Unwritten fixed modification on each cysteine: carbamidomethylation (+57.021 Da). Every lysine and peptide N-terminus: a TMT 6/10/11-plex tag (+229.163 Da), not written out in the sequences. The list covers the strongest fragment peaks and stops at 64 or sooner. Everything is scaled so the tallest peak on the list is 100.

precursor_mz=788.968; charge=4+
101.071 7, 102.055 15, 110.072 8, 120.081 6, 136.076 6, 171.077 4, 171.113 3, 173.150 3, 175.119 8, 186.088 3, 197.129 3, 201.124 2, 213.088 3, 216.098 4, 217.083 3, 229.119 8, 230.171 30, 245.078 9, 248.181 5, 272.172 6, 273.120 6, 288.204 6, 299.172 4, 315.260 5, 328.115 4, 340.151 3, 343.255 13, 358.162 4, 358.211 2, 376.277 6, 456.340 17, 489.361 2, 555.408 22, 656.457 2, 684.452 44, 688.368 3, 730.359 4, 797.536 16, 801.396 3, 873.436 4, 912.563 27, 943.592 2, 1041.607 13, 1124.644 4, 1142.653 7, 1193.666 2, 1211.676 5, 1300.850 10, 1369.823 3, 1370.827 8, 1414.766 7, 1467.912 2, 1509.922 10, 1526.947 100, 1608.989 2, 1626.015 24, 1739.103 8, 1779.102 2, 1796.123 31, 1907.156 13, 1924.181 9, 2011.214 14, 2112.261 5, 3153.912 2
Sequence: ILVELDETSQGLVPEKTNVKPR
Conf.: 99%
Formula: C132[13C]12H245N32[15N]3O42
Calculated monoisotopic mass: 3151.8425 Da
Share of listed intensity explained: 86%
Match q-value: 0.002
What each peak is:
101.071,imm. Q
102.055,imm. E
171.113,internal-GL
175.119,y1
186.088,internal-QG
197.129,internal-VP
201.124,internal-VE-CO
216.098,internal-SQ
217.083,internal-DE-CO
229.119,internal-VE
230.171,tag ion
245.078,internal-DE
272.172,y2
273.120,internal-SQG
299.172,internal-QGL
315.260,a1
340.151,internal-ELD-H2O
343.255,b1
358.162,internal-ELD
456.340,b2
555.408,b3
656.457,a4
684.452,b4
797.536,b5
912.563,b6
943.592,y6
1041.607,b7
1124.644,b8-H2O
1142.653,b8
1211.676,b9-H2O
1300.850,y7
1414.766,b11
1509.922,y9-NH3
1526.947,y9
1608.989,y10-NH3
1626.015,y10
1739.103,y11
1779.102,y12-NH3
1796.123,y12
1907.156,y13-NH3
1924.181,y13
2011.214,y14
2112.261,y15

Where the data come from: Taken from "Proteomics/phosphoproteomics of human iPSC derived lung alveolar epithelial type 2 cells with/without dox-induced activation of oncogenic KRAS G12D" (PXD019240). Sampled organism(s): Homo sapiens. The sample: strain: iPSC line with NKX2-1 GFP and SFTPC tdTomato reporters; material: iPSC-derived alveolar epithelial type 2 cells; genotype: doxycycline-inducible KRAS G12D in AAVS1; extract: whole proteome; tmt mix: doxycycline vs vehicle. Protease used: trypsin. MS used: Q Exactive HF-X. Peaks come from MaxQuant's processed lists, in which most multiply charged fragments are given as 1+.